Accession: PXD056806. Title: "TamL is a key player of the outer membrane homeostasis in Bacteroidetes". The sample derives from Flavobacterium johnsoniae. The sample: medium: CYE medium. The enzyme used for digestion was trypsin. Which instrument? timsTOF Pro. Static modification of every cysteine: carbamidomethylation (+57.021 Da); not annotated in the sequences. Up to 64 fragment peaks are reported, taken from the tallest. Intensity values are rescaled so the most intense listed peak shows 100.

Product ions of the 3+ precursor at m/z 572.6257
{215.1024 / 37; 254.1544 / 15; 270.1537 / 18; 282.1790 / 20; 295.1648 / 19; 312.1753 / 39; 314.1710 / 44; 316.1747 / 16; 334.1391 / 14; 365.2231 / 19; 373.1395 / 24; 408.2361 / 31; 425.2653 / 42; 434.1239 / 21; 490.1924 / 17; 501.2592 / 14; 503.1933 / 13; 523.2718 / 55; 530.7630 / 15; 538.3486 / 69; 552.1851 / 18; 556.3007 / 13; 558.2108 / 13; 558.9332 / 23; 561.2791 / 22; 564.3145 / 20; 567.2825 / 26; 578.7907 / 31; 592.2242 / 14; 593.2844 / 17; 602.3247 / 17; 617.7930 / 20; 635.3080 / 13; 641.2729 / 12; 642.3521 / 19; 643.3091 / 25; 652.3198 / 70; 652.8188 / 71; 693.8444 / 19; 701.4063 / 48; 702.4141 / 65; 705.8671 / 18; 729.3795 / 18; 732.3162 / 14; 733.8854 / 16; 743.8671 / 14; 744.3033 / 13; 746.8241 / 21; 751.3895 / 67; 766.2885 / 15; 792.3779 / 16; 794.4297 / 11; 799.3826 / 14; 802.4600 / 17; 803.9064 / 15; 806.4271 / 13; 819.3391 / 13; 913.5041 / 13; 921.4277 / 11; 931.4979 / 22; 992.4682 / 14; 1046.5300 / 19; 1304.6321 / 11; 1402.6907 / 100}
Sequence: DVVVEENETYIIHR
P(correct): 99%
Mods: none
Calculated monoisotopic mass: 1714.8526 Da
Mass error: +1.5 ppm
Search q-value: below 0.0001
Residues whose order the peaks leave open: D1-V2, H13-R14
Ion assignments:
mz,ion
312.1753,y2
425.2653,y3
538.3486,y4
701.4063,y5
802.4600,y6
931.4979,y7
523.2718,y8++
652.3198,y10++
1402.6907,y11
751.3895,y12++
501.2592,y12+++
215.1024,b2
314.1710,b3
408.2361,y3-NH3
913.5041,y7-H2O
578.7907,y9-H2O++
643.3091,y10-H2O++
652.8188,y10++ iso1